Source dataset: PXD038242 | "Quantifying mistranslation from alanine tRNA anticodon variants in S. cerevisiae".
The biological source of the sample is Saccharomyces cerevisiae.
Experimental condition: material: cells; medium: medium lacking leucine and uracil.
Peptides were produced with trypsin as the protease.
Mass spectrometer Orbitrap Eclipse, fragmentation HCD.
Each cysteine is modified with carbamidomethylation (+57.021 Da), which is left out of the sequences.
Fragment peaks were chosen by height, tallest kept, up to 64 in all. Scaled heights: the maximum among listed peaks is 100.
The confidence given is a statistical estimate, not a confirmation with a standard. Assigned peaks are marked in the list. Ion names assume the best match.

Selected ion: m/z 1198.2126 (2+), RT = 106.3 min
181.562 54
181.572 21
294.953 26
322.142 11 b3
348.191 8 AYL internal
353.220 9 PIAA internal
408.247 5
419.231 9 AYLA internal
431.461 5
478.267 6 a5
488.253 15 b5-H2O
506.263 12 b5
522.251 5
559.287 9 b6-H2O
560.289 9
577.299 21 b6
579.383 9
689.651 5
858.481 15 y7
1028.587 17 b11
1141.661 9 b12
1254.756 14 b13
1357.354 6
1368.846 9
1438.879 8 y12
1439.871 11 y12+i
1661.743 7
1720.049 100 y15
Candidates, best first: {"SAYLAAVPIAAILIK(+42.01)TNALNK(+42.01)R": "30%", "SAYLAAVPLAAILIK(+42.01)TNALNK(+42.01)R": "10%"}
The sequence fits with Ile and with Leu.